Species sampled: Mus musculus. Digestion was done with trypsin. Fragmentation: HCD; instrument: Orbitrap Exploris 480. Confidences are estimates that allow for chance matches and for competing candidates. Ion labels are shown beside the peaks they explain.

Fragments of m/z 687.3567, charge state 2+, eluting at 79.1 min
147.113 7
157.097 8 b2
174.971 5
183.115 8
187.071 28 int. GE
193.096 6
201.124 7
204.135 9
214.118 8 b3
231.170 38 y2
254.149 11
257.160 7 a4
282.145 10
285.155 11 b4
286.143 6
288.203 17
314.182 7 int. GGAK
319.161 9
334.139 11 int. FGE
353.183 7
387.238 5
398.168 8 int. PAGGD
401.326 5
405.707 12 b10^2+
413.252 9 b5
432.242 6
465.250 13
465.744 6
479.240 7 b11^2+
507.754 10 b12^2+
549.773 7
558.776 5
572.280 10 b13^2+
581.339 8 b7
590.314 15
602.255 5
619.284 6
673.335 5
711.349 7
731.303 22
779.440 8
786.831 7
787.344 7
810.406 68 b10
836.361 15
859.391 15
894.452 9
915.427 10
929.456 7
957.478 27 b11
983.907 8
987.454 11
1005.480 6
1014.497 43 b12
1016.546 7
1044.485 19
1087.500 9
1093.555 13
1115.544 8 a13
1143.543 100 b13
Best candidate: VGGAKPAGGDFGEVL
Posterior probability: 0.99
Modifications: none
Calculated mass: 1372.6987 Da
Mass error: +0.1 ppm
Share of listed intensity explained: 54%
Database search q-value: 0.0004
Specificity: one end was not made by the enzyme